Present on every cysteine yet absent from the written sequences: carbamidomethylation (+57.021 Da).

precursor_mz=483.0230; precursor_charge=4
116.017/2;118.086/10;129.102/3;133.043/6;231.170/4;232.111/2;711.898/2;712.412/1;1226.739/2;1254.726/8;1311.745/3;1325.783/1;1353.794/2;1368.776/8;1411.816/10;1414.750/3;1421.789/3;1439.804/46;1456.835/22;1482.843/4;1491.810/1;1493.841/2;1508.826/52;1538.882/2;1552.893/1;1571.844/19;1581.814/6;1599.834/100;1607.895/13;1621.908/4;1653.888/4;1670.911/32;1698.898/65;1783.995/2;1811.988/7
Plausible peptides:
  SRRAEEKIKGVGGACVLV (highly likely, 90%)
Theoretical neutral mass: 1928.0626 Da | Bond coverage: 7 of 17 | From protein: Large ribosomal subunit protein uL15 (Rpl27a, P14115) | Protein positions: 130-147 | Organism: Mus musculus | Neutral mass: 1928.063 Da
Peaks accounted for:
118.086 y1
133.043 immonium C(cam)
231.170 y2
711.898 b14-NH3²⁺
1226.739 a11
1254.726 b11
1311.745 b12
1368.776 b13
1411.816 a14
1421.789 b14-H2O
1439.804 b14
1571.844 a15
1581.814 b15-H2O
1599.834 b15
1670.911 a16
1698.898 b16
1783.995 a17
1811.988 b17

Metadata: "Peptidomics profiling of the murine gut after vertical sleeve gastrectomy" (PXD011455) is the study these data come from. Taxon: Mus musculus. Sample details: extract: 80% acetonitrile supernatant, HLB solid phase extraction, reduced and alkylated peptides. No protease was used to prepare these peptides. The mass spectrometer was Q Exactive.